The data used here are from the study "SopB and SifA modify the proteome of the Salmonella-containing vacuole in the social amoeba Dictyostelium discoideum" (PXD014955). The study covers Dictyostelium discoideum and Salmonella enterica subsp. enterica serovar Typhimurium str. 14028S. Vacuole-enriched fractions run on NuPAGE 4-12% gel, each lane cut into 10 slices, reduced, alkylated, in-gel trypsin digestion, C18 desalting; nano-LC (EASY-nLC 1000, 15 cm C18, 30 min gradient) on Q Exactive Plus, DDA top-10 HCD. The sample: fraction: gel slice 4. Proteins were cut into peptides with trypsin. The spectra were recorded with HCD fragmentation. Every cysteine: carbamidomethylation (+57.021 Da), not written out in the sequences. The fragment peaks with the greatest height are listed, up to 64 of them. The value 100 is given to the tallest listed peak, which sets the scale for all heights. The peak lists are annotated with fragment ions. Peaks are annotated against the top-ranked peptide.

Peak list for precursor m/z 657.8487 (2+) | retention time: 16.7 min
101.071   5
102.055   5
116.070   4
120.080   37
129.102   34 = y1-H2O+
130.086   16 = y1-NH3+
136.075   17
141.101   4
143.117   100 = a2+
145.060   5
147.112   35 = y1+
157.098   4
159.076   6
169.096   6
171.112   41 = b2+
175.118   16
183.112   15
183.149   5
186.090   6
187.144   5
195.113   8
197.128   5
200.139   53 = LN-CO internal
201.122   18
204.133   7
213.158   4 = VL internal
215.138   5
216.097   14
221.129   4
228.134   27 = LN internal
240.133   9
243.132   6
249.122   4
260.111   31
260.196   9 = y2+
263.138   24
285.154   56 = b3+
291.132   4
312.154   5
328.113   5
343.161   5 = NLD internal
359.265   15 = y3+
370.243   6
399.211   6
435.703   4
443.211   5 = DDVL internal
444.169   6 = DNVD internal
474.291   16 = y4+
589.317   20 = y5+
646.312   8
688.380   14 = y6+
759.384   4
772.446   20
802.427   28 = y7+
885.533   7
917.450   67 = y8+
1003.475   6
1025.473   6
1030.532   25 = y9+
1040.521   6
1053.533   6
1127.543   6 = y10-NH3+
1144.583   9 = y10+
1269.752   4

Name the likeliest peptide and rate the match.
#1 GLNLDNVDDVLK | 99%

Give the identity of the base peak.
The ion a2+ accounts for m/z 143.117: the first 2 residues (GL), charge 1+, minus CO.

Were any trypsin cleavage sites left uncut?
None present.

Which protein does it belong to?
Formin-A (forA, Q54WH2, Dictyostelium discoideum), residues 474 to 485.